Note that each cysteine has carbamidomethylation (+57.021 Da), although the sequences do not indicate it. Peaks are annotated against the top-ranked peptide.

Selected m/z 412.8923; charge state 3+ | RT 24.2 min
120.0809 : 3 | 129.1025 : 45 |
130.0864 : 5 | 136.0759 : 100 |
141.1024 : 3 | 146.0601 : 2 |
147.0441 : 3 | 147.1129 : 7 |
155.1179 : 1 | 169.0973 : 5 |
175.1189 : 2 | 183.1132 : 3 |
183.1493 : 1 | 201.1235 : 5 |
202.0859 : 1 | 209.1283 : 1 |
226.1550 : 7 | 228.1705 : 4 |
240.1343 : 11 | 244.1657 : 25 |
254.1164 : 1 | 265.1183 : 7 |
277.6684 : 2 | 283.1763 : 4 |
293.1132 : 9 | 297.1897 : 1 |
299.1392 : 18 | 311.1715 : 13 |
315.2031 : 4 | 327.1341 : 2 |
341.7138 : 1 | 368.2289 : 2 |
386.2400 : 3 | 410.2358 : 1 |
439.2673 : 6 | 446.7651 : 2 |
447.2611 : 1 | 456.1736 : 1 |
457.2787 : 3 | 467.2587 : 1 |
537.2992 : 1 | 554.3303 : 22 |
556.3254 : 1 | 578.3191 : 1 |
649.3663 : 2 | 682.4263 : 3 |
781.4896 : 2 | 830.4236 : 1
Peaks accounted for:
147.1129: y1
244.1657: y2
315.2031: y3
386.2400: y4
457.2787: y5
554.3303: y6
277.6684: y6^2
682.4263: y7
341.7138: y7^2
781.4896: y8
537.2992: y10^2
327.1341: b2
456.1736: b3
129.1025: y1-H2O
130.0864: y1-NH3
226.1550: y2-H2O
297.1897: y3-H2O
368.2289: y4-H2O
446.7651: y9-H2O^2
447.2611: y9-NH3^2
299.1392: a2
141.1024: int PA-CO
169.0973: int PA
228.1705: int VK
240.1343: int PAA
265.1183: int YE-CO
293.1132: int YE
311.1715: int PAAA
136.0759: imm Y
Best candidate: YYEVKPAAAPK
How sure: 99%
Modified residues: none
Elemental formula: C59H89N13O16
Precursor error: +0.0 ppm
Share of listed intensity explained: 88%
Precursor neutral mass: 1235.655 Da

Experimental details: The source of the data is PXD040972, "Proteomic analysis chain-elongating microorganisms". Experimental condition: organism: Clostridium kluyveri-dominated enrichment culture; material: cell pellet; medium: mineral medium. Enzymatic digestion was performed using trypsin. The fragmentation method was HCD, and the measurements were made on Q Exactive.